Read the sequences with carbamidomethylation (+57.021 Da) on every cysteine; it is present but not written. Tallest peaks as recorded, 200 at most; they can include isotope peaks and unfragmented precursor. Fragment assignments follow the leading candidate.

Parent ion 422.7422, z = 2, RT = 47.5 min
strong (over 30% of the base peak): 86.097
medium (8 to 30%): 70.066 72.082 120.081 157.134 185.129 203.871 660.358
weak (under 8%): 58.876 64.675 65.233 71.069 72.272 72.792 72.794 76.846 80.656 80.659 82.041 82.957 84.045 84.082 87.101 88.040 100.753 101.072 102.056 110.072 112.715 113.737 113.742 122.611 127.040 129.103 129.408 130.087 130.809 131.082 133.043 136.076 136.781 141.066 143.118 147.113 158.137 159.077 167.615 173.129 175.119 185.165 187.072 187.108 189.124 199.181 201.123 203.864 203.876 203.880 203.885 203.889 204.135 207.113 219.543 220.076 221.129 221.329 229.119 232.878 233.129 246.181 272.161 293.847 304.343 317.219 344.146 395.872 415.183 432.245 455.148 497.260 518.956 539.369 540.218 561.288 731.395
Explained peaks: [(147.113, "y1 +K"), (204.135, "y2 +G"), (317.219, "y3 +L"), (432.245, "y4 +D"), (561.288, "y5 +E"), (660.358, "y6 +V"), (731.395, "y7 +A"), (185.129, "b2 +LA"), (129.103, "y1-H2O"), (130.087, "y1-NH3"), (187.108, "y2-NH3"), (157.134, "a2"), (201.123, "int. VE-CO"), (229.119, "int. VE"), (344.146, "int. VED"), (415.183, "int. AVED"), (72.082, "V immonium"), (84.045, "E-H2O immonium"), (84.082, "K-NH3 immonium"), (86.097, "L/I immonium"), (88.040, "D immonium"), (102.056, "E immonium"), (87.101, "L/I immonium isotope"), (158.137, "a2 isotope")]
Interpretation: LAVEDLGK
Estimated probability: 99%
Modified residues: none
Elemental formula: C37H65N9O13
Precursor error: -0.4 ppm
Share of listed intensity explained: 61%
Cleavages seen: 7 of 7
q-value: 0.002
Observed mass: 843.470 Da
Residues the ladder does not order: none

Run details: The proteins had been digested by trypsin. The experiment used Q Exactive as its mass spectrometer.